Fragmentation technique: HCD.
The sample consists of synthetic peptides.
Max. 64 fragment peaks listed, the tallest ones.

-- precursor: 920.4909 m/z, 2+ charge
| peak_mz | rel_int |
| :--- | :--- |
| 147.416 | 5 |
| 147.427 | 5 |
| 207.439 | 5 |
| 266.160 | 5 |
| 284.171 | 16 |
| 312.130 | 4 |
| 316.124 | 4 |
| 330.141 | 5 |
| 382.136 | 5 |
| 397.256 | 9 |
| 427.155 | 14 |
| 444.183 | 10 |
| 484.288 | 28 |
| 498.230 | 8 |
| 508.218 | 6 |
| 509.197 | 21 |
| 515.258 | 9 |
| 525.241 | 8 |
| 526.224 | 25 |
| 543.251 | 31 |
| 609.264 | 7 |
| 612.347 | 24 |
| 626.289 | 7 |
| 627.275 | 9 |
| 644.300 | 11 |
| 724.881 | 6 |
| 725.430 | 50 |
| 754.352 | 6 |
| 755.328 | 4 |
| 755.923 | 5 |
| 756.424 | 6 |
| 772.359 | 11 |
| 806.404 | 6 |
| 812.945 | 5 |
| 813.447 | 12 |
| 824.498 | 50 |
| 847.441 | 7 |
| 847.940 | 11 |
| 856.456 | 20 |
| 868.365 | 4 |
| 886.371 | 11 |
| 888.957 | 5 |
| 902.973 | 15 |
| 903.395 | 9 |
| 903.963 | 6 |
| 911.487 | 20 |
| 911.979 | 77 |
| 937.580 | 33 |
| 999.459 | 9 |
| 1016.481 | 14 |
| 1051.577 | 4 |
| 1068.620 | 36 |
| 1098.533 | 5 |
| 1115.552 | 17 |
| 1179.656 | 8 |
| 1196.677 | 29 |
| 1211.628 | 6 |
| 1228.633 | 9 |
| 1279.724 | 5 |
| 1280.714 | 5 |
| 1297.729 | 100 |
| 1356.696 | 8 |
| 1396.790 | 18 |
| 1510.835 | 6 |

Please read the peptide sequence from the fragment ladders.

Neutral mass 1838.967 Da (precursor m/z 920.4909, 2+).

The y ions, taken from the C-terminus, build up from water plus a proton (19.018):
y2 284.171: +265.153 = tentatively H + K, order unknown
y3 397.256: +113.085 = L/I
y4 484.288: +87.032 = S
y5 612.347: +128.059 = Q
y6 725.430: +113.083 = L/I
y7 824.498: +99.068 = V
y8 937.580: +113.082 = L/I
y9 1068.620: +131.040 = M
y10 1196.677: +128.057 = Q
y11 1297.729: +101.052 = T
y12 1396.790: +99.061 = V
y13 1510.835: +114.045 = N
Last y ion to whole peptide (MH+): 329.14 = unidentified residues

b ions in order from the N-terminus, measured from a proton (1.007):
b 330.141: +329.134 = unidentified residues
b 444.183: +114.042 = N
b 543.251: +99.068 = V
b 644.300: +101.049 = T
b 772.359: +128.059 = Q
b 903.395: +131.036 = M
b 1016.481: +113.086 = L/I
b 1115.552: +99.071 = V
b 1228.633: +113.081 = L/I
b 1356.696: +128.063 = Q

Result: [329.134 Da]NVTQMLVLQSL[265.153 Da], incomplete where a mass is shown. Read L as L or I.

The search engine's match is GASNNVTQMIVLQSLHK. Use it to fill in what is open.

Gap 329.134 -> GASN (329.134)
Gap 265.153 -> HK (265.154)
Peptide mass: 1838.967 Da (calculated).

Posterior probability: 0.99
Marked peaks: 266.160 is y_2-H2O+ | 284.171 is y_2+ | 312.130 is b_4-H2O+ | 316.124 is int(SNN) | 330.141 is b_4+ | 397.256 is y_3+ | 427.155 is b_5-NH3+ | 444.183 is b_5+ | 484.288 is y_4+ | 515.258 is a_6+ | 525.241 is b_6-H2O+ | 526.224 is b_6-NH3+ | 543.251 is b_6+ | 612.347 is y_5+ | 626.289 is b_7-H2O+ | 627.275 is b_7-NH3+ | 644.300 is b_7+ | 725.430 is y_6+ | 754.352 is b_8-H2O+ | 755.328 is b_8-NH3+ | 755.923 is y_13++ | 756.424 is y_13++ isotope | 772.359 is b_8+ | 812.945 is y_14++ | 824.498 is y_7+ | 847.441 is b_16++ | 847.940 is y_15-NH3++ | 856.456 is y_15++ | 886.371 is b_9-NH3+ | 903.395 is b_9+ | 911.487 is p-H2O++ | 911.979 is p-NH3++ | 937.580 is y_8+ | 999.459 is b_10-NH3+ | 1016.481 is b_10+ | 1068.620 is y_9+ | 1098.533 is b_11-NH3+ | 1115.552 is b_11+ | 1179.656 is y_10-NH3+ | 1196.677 is y_10+ | 1228.633 is b_12+ | 1279.724 is y_11-H2O+ | 1280.714 is y_11-NH3+ | 1297.729 is y_11+ | 1356.696 is b_13+ | 1396.790 is y_12+ | 1510.835 is y_13+